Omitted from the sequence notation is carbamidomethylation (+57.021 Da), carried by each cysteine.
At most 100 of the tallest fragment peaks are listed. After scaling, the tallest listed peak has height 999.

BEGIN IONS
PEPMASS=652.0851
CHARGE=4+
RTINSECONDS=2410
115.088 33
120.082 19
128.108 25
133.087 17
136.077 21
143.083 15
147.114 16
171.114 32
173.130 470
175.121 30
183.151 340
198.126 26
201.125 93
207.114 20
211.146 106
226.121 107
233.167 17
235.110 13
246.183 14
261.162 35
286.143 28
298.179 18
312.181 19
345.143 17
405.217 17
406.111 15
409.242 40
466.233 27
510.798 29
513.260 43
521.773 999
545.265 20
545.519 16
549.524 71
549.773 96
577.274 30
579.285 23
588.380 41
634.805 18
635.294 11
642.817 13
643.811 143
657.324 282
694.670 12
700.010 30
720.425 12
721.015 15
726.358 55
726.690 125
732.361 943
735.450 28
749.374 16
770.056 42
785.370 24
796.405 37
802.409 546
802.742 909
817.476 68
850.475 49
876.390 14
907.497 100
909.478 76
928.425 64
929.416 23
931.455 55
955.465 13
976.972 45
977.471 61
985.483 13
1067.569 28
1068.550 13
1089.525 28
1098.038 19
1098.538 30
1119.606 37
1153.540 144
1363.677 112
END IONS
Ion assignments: y1 = 175.12 | y6 = 749.37 | y8++ = 521.77 | y9++ = 579.29 | y10++ = 643.81 | y13++ = 785.37 | y16++ = 985.48 | y16+++ = 657.32 | y17+++ = 700.01 | y18++ = 1098.04 | y18+++ = 732.36 | y19+++ = 770.06 | y20+++ = 802.41 | b2 = 201.13 | b3 = 298.18 | y8-NH3++ = 513.26 | y10-H2O++ = 634.81 | y10-NH3++ = 635.29 | y16-NH3++ = 976.97 | y18-NH3++ = 1089.53 | a2 = 173.13 | internal IP-CO = 183.15 | internal PQ-CO = 198.13 | internal IP = 211.15 | internal PQ = 226.12 | imm F = 120.08 | y20+++ 13C = 802.74 | y16-NH3++ 13C = 977.47 | y18++ 13C = 1098.54
Match: SIPIPQPFRPADEDHRNQFGQR (confidence 0.99)
Modified residues: none
Molecular formula: C114H173N37O34
Calculated monoisotopic mass: 2604.2946 Da
Bonds covered: 11 of 21
Species: Homo sapiens
Measured neutral mass: 2604.311 Da

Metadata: Source organism: Homo sapiens. Proteins were subjected to digestion with trypsin. Precursor fragmentation: HCD.